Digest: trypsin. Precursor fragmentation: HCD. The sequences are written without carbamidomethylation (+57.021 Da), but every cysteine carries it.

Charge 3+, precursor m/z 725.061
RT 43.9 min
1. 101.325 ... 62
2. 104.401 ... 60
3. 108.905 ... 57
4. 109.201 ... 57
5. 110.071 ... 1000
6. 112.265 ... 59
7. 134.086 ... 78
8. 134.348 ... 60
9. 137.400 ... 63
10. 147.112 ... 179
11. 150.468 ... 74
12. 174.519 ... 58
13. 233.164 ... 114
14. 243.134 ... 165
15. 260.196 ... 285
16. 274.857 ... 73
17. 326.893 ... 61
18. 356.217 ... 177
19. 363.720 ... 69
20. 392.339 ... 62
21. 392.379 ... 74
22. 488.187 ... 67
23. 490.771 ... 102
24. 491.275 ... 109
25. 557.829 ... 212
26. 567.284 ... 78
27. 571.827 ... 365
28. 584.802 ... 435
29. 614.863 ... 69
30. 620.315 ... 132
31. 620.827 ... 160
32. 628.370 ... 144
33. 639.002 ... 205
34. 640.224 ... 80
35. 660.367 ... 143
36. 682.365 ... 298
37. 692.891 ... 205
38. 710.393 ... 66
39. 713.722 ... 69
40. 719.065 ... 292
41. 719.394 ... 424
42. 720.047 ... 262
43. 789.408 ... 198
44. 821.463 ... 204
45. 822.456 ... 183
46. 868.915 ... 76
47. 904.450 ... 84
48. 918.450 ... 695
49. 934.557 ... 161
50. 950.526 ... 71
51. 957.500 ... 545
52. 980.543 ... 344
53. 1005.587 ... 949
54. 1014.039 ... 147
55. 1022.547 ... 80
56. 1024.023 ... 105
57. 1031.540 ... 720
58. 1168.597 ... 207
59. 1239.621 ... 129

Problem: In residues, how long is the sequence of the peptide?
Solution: 18 residues in total.

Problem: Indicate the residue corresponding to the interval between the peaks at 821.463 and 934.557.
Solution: Difference 113.094, in line with leucine or isoleucine (L/I) (residue mass 113.084).

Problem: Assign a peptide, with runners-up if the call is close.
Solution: IFFRTGVLAHLEEERDLK - very high

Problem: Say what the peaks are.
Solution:
110.071 → H immonium
147.112 → y1
233.164 → a2
243.134 → LE internal
260.196 → y2
571.827 → b10²⁺
584.802 → y9²⁺
620.315 → y10²⁺
628.370 → b11²⁺
660.367 → y5
692.891 → b12²⁺
719.065 → p-H2O³⁺
719.394 → p-NH3³⁺
789.408 → y6
821.463 → b7
918.450 → y7
934.557 → b8
957.500 → b16²⁺
1005.587 → b9
1014.039 → b17²⁺
1031.540 → y8
1168.597 → y9
1239.621 → y10